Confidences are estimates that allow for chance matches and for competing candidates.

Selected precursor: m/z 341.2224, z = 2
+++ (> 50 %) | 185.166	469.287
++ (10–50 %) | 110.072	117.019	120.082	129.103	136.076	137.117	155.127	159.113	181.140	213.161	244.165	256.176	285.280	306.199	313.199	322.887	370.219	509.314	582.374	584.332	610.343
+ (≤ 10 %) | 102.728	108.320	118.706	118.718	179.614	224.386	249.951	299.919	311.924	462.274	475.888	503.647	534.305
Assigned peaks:
- 155.127: y1 +K[Label:13C(6)15N(2)]
- 256.176: y2 +T
- 313.199: y3 +G
- 370.219: y4 +G
- 469.287: y5 +V
- 582.374: y6 +L
- 213.161: b2 +VL
- 137.117: y1-H2O
- 509.314: b6-H2O
- 185.166: a2
Best match: VLVGGTK[Label:13C(6)15N(2)] (confidence 99%)
Molecular formula: C24[13C]6H56N6[15N]2O9; Calculated monoisotopic mass: 680.4312 Da; Precursor mass error: -1.4 ppm; Share of listed intensity explained: 56%; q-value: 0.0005; Observed mass: 680.430 Da; Order taken from the database: none

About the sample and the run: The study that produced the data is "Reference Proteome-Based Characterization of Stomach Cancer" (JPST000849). Taxon: Homo sapiens. Sample details: strain: MKN-74; material: cells; health: stomach cancer; fraction: fraction 7. Digested with trypsin. MS2 spectra: HCD, acquired on Q Exactive.